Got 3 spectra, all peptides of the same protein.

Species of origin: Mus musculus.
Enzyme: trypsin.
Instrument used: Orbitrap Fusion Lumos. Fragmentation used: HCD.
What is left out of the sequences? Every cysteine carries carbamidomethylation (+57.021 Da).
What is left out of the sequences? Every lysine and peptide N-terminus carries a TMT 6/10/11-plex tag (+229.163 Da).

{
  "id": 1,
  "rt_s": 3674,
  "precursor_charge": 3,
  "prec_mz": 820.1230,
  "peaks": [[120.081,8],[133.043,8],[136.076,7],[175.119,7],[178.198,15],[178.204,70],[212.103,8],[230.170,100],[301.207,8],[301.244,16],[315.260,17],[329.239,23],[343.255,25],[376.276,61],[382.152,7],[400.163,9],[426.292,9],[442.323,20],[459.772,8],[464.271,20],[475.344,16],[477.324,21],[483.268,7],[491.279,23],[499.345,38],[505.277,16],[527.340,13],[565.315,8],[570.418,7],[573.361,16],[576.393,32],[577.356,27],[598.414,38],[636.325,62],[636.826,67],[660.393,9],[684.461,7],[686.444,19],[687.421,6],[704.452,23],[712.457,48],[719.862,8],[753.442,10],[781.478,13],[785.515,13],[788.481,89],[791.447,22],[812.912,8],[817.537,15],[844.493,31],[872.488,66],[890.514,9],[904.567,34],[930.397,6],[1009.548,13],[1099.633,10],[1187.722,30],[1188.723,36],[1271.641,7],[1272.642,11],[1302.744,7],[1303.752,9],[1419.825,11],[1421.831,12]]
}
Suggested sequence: IVGVNCHFDPSVSLQTVK, 99%
Fragment assignments: 120.081 is imm. F, 133.043 is imm. C(cam), 230.170 is whole tag, 315.260 is a1+, 343.255 is b1+, 376.276 is y1+, 400.163 is int HFD, 442.323 is b2+, 475.344 is y2+, 499.345 is b3+, 505.277 is b7++, 570.418 is a4+, 576.393 is y3+, 598.414 is b4+, 636.325 is b9++, 636.826 is b9++ iso1, 684.461 is a5+, 686.444 is y4-H2O+, 687.421 is y4-NH3+, 704.452 is y4+, 712.457 is b5+, 812.912 is b13-NH3++, 817.537 is y5+, 844.493 is a6+, 872.488 is b6+, 904.567 is y6+, 1009.548 is b7+, 1187.722 is y9+, 1188.723 is y9+ iso1, 1271.641 is b9+, 1272.642 is b9+ iso1, 1302.744 is y10+, 1303.752 is y10+ iso1

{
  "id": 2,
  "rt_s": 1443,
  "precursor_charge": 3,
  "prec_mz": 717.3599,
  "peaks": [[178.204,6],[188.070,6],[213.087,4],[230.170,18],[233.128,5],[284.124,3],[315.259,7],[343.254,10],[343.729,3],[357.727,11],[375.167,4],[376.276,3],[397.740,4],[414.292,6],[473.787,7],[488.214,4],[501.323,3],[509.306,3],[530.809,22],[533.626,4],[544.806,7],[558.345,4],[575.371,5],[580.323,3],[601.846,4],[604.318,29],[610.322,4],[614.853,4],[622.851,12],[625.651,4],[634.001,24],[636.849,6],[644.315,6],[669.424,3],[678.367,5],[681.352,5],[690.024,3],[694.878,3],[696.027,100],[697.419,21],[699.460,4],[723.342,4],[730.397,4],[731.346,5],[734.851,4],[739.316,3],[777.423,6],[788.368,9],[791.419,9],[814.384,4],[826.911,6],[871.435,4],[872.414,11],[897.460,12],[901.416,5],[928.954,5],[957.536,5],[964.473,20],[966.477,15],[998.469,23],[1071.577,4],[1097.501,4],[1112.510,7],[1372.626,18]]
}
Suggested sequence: IASGRPYNPSM(ox)SRPDAW, 99%
Fragment assignments: 230.170 is whole tag, 284.124 is int PDA, 315.259 is a1+, 343.254 is b1+, 357.727 is b5++, 375.167 is int PYN, 397.740 is b6-NH3++, 414.292 is b2+, 488.214 is y4+, 501.323 is b3+, 544.806 is b8++, 558.345 is b4+, 636.849 is b10++, 644.315 is y5+, 696.027 is parent-CH4SO+++, 697.419 is b5-NH3+, 731.346 is y6+, 814.384 is y7-CH4SO+, 901.416 is y8-CH4SO+, 957.536 is b7-NH3+, 998.469 is y9-CH4SO+, 1071.577 is b8-NH3+, 1112.510 is y10-CH4SO+, 1372.626 is y12-CH4SO+

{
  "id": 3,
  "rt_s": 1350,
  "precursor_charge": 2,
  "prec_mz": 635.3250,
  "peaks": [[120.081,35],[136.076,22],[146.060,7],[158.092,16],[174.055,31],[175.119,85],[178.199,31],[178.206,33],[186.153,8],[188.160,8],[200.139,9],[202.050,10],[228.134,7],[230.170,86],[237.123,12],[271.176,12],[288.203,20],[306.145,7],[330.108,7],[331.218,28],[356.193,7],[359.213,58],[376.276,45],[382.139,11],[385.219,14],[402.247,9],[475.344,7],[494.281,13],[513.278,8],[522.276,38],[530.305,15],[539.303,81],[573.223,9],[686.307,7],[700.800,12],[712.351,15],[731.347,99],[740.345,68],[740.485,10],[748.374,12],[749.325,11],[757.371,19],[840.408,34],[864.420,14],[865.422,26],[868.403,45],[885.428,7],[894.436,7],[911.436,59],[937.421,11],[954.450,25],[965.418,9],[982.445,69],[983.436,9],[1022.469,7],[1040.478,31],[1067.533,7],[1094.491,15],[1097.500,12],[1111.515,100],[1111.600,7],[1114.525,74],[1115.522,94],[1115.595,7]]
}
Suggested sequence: EYW(diox)QNLR, 90%
Fragment assignments: 136.076 is imm. Y, 158.092 is y1-NH3+, 175.119 is y1+, 200.139 is int NL-CO, 228.134 is int NL, 230.170 is whole tag, 271.176 is y2-NH3+, 288.203 is y2+, 331.218 is a1+, 356.193 is int QNL, 359.213 is b1+, 382.139 is int YW(diox), 385.219 is y3-NH3+, 402.247 is y3+, 494.281 is a2+, 513.278 is y4-NH3+, 522.276 is b2+, 530.305 is y4+, 712.351 is a3+, 731.347 is y5-NH3+, 740.345 is b3+, 748.374 is y5+, 840.408 is a4+, 868.403 is b4+, 911.436 is y6+, 954.450 is a5+, 965.418 is b5-NH3+, 982.445 is b5+

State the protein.
Betaine--homocysteine S-methyltransferase 1 (Bhmt, O35490).

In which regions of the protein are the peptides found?
IVGVNCHFDPSVSLQTVK (212-229), EYWQNLR (350-356), IASGRPYNPSMSRPDAW (357-373).

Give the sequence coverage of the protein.
They cover 42 of 407 residues (10%).